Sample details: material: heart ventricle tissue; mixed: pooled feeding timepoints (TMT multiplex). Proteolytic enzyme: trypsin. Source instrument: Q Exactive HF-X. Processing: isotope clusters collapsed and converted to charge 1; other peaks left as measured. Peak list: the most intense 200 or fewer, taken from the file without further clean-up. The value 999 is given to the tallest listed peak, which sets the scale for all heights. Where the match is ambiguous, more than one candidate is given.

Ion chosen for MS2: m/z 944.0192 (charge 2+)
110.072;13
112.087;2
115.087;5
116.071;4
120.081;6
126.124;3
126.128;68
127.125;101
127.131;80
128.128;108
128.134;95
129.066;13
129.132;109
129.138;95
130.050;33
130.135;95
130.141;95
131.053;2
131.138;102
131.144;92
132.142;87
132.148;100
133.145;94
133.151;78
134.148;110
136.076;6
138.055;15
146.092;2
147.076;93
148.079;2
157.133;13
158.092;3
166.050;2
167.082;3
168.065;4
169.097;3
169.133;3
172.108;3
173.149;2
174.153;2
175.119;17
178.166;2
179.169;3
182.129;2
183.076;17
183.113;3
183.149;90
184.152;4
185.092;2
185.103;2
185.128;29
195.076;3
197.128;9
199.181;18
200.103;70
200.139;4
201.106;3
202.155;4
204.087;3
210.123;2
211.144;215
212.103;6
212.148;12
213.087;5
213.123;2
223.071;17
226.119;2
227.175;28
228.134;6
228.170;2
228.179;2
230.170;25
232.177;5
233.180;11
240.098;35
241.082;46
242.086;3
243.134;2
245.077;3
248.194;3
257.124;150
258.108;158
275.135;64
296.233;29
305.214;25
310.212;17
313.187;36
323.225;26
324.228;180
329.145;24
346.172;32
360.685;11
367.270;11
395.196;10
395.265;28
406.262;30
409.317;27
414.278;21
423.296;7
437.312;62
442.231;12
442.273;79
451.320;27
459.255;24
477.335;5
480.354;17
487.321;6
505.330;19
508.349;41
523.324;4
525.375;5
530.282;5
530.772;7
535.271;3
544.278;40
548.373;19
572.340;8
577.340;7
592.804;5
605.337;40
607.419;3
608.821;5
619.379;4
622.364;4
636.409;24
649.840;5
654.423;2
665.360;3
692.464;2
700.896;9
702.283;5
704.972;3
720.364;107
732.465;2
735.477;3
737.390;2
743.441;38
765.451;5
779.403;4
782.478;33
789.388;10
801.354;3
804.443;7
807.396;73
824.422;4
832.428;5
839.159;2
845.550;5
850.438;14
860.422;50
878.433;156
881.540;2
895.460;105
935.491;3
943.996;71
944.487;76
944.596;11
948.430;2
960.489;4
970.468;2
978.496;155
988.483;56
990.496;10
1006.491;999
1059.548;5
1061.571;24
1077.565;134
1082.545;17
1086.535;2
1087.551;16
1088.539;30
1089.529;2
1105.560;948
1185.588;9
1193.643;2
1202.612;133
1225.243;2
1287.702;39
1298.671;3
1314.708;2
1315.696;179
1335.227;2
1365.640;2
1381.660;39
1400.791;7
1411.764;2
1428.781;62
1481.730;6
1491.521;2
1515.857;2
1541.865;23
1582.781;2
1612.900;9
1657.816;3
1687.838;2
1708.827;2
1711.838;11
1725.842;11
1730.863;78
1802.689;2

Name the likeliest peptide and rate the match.
- (tmtpro)-HYDSAQVPLILAQQ (prob. 0.99)

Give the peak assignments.
  110.072 immonium H
  126.124 reporter
  126.128 reporter
  127.125 reporter
  127.131 reporter
  128.128 reporter
  128.134 reporter
  129.066 y1-H2O
  129.132 reporter
  129.138 reporter
  130.135 reporter
  130.141 reporter
  131.138 reporter
  131.144 reporter
  132.142 reporter
  132.148 reporter
  133.145 reporter
  133.151 reporter
  134.148 reporter
  136.076 immonium Y
  147.076 y1
  148.079 y1 13C
  157.133 LA-CO internal
  169.133 VP-CO internal
  172.108 AQ-CO internal
  183.149 PL-CO internal
  184.152 PL-CO internal 13C
  185.128 LA internal
  197.128 VP internal
  199.181 LI-CO internal
  200.103 AQ internal
  200.139 QV-CO internal
  201.106 AQ internal 13C
  211.144 PL internal
  212.148 PL internal 13C
  227.175 LI internal
  228.134 QV internal
  228.179 LI internal 13C
  257.124 y2-H2O
  258.108 y2-NH3
  275.135 y2
  305.214 intact tag
  310.212 VPL internal
  313.187 LAQ internal
  324.228 PLI internal
  329.145 y3-NH3
  346.172 y3
  414.278 a1
  423.296 VPLI internal
  437.312 PLIL internal
  442.231 y4-NH3
  442.273 b1
  459.255 y4
  508.349 PLILA internal
  544.278 b7-H2O 2+
  572.340 y5
  577.340 a2
  592.804 b8-H2O 2+
  605.337 b2
  636.409 PLILAQ internal
  649.840 b9-NH3 2+
  720.364 b3
  765.451 y7-NH3
  779.403 a4
  782.478 y7
  789.388 b4-H2O
  807.396 b4
  850.438 a5
  860.422 b5-H2O
  878.433 b5
  881.540 y8
  978.496 a6
  988.483 b6-H2O
  1006.491 b6
  1077.565 a7
  1087.551 b7-H2O
  1088.539 b7-NH3
  1105.560 b7
  1185.588 b8-NH3
  1202.612 b8
  1287.702 a9
  1298.671 b9-NH3
  1315.696 b9
  1400.791 a10
  1411.764 b10-NH3
  1428.781 b10
  1541.865 b11
  1612.900 b12

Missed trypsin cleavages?
No missed sites.

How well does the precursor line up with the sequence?
Taking 944.0184 as the calculated m/z, the error equals +0.8 ppm.

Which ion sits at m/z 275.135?
m/z 275.135 is y2: the last 2 residues (QQ), charge 1+.

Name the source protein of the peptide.
Alpha-sarcoglycan isoform X1 (SGCA, A0A9F2NVR6), residues 385 to 398.